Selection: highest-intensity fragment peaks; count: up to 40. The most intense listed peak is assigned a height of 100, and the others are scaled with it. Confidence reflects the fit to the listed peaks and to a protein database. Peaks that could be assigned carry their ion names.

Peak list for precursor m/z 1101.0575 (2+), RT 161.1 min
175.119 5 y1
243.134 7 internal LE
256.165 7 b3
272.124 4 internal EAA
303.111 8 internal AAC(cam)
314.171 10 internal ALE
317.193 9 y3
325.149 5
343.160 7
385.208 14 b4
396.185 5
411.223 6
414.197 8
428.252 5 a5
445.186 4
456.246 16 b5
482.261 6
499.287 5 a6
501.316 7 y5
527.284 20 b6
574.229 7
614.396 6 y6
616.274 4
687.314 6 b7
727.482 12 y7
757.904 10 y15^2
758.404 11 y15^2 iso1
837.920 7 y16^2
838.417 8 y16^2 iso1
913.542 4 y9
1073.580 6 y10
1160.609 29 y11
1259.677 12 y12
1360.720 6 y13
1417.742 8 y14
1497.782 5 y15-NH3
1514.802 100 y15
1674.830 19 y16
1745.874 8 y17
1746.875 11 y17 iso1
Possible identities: {"AALEAAC(cam)PGTVSC(cam)ADILALAAR": "99%"}
Mass error: +1.1 ppm
Intensity explained: 88%
Backbone bonds with an ion: 16 of 21
Observed mass: 2200.100 Da

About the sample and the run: The sample was digested using trypsin. Spectrometer: Q Exactive.